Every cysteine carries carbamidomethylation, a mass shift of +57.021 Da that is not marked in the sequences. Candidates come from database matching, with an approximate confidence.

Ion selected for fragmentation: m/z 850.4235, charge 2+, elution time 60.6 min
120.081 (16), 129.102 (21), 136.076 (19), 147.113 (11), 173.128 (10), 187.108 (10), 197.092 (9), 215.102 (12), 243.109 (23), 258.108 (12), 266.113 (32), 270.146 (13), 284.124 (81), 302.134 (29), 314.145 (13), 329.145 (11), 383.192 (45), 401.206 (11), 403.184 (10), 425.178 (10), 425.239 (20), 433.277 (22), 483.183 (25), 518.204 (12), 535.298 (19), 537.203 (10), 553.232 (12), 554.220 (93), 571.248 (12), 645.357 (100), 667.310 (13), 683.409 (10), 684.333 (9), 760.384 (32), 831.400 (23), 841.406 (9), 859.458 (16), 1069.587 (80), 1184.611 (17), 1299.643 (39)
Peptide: [+42.0106]-ATSVDDPLVDPDTGKK, 0.99
Mass error: +0.7 ppm
Share of listed intensity explained: 60%
Protein: Chaperone protein DnaJ subfamily C (GL50803_0016406, A8BQ93)
Position in protein: 2-17
Taxon: Giardia intestinalis
Precursor neutral mass: 1698.832 Da
Ions assigned: [(129.102, "y1-18"), (147.113, "y1"), (187.108, "a2"), (197.092, "b2-18"), (215.102, "b2"), (284.124, "b3-18"), (302.134, "b3"), (383.192, "b4-18"), (401.206, "b4"), (403.184, "TSVD internal"), (425.239, "DPLV internal"), (433.277, "y4"), (535.298, "y10^2+"), (645.357, "y6"), (760.384, "y7"), (859.458, "y8"), (1069.587, "y10"), (1184.611, "y11"), (1299.643, "y12")]

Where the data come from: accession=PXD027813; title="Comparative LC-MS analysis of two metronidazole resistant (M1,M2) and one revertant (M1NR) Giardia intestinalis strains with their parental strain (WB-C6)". The sample was sourced from Giardia lamblia ATCC 50803. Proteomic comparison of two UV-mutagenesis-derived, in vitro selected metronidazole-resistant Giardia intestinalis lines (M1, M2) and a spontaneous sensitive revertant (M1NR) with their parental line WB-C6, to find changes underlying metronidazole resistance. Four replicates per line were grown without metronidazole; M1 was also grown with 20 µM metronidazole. Experimental condition: material: trophozoite cells; medium: TYI-S-33; strain: WB-C6; genotype: parental, metronidazole sensitive. Enzyme used for proteolysis: trypsin. Recorded with HCD fragmentation (instrument: Q Exactive Plus).